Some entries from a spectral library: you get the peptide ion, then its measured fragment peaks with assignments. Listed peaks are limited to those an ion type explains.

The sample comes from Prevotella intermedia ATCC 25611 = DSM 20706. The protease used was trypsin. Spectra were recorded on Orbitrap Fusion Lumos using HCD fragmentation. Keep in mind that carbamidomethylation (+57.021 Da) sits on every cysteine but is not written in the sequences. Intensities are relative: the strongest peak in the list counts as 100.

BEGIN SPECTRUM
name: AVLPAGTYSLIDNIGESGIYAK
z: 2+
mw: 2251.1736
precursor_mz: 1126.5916
m/z (Th),int [%],Ion
129.10,36.0,y1-H2O
136.07,20.5,imm(Y)
143.12,22.9,a2
171.11,62.5,b2
226.12,32.0,internal-PAG
327.17,37.7,internal-PAGT
824.41,100.0,y8
937.50,29.8,y9
985.00,23.9,y19 2+
985.50,41.1,y19 2+ 13C
1051.54,41.2,y10
1166.57,56.5,y11
1279.65,59.4,y12
1392.73,24.0,y13
1479.77,47.0,y14
1642.84,24.2,y15
END SPECTRUM
Estimated confidence: very high, 99%

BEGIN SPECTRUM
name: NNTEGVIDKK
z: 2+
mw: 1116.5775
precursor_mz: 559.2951
m/z (Th),int [%],Ion
86.10,33.5,imm(L/I)
87.05,16.9,a1
129.10,55.0,y1-H2O
130.09,18.4,y1-NH3
147.11,56.5,y1
201.10,20.3,a2
212.07,39.9,b2-NH3
229.09,83.2,b2
275.21,100.0,y2
390.23,72.5,y3
436.25,26.6,y8-H2O 2+
493.76,22.4,y9-NH3 2+
503.32,22.0,y4
598.24,20.2,b6-NH3
659.41,65.9,y6
788.45,48.9,y7
889.50,83.0,y8
END SPECTRUM
Estimated confidence: very high, 99%